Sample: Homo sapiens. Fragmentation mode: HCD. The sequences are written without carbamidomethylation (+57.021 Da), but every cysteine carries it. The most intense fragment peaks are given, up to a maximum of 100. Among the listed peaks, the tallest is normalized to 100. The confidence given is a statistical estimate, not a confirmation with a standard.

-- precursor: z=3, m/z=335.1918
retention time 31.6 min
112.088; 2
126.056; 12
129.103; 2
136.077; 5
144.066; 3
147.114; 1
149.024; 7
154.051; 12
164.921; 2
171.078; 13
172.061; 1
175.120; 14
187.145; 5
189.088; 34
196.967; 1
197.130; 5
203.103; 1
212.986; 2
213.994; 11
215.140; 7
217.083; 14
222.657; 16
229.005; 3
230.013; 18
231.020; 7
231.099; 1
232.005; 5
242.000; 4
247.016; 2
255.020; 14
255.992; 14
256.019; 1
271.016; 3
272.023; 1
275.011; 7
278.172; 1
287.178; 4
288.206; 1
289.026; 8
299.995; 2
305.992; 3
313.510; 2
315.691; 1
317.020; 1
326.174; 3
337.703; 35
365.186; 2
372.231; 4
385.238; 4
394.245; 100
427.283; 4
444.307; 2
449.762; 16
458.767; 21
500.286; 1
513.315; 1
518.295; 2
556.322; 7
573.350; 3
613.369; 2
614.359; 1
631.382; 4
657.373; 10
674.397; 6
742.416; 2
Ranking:
1. SEITELRR	about even
2. SQ(deam)LTERIR	less likely
More than one sequence is compatible with the scan.
Measured neutral mass: 1002.554 Da
Ion assignments, assuming the first: R-NH3 immonium = 112.088, y1 = 175.120, int(IT-CO) = 187.145, a2 = 189.088, int(IT-H2O) = 197.130, int(TE-CO) = 203.103, int(IT) = 215.140, b2 = 217.083, y3++ = 222.657, int(TE) = 231.099, y4-H2O++ = 278.172, y4++ = 287.178, y5++ = 337.703, y6-H2O++ = 385.238, y6++ = 394.245, y3-NH3 = 427.283, y3 = 444.307, y7-H2O++ = 449.762, y7++ = 458.767, int(TELR) = 500.286, y4-NH3 = 556.322, y4 = 573.350, y5-NH3 = 657.373, y5 = 674.397